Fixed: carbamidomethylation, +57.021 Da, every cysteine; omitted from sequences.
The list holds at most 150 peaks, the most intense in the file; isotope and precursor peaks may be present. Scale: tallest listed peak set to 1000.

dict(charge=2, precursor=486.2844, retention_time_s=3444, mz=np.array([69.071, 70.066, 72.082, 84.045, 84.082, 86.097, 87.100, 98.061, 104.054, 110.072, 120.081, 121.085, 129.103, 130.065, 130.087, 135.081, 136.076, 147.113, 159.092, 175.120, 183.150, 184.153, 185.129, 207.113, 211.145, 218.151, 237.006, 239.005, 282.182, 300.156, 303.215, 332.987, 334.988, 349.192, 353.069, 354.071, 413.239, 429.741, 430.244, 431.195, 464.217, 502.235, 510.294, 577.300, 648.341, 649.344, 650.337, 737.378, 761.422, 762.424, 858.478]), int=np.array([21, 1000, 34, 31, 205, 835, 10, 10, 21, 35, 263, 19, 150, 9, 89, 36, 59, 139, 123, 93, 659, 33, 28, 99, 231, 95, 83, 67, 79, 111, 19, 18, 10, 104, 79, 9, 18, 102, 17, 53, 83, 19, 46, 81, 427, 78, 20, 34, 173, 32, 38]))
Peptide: IPIALDMAK (0.99)
PTMs: none
Formula: C44H78N10O12S
Theoretical neutral mass: 970.5521 Da
Bonds covered: 8 of 8
Order not fixed by the main ion series: none
Assigned peaks:
70.066	imm(P)
84.082	imm(K-NH3)
86.097	imm(L/I)
87.100	imm(L/I)+i
104.054	imm(M)
129.103	y_1-H2O
130.087	y_1-NH3
147.113	y_1
183.150	a_2
184.153	a_2+i
185.129	int(IA)
211.145	b_2
218.151	y_2
282.182	int(PIA)
300.156	int(ALD)
349.192	y_3
413.239	int(IALD)
429.741	y_8^2
430.244	y_8^2+i
431.195	int(ALDM)
464.217	y_4
510.294	int(PIALD)
577.300	y_5
648.341	y_6
649.344	y_6+i
761.422	y_7
762.424	y_7+i
858.478	y_8

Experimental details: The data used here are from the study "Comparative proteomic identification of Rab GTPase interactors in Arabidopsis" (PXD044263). Origin (species): Arabidopsis thaliana. The sample: strain: Col-0; material: roots; treatment: naphthyl acetic acid; dose: 5 µM; time: 3 days after treatment (17 days growth); medium: 0.3x Murashige and Skoog, 1% sucrose, liquid; extract: anti-GFP co-immunoprecipitation of crosslinked microsomes. Protease: trypsin. The instrument was Q Exactive.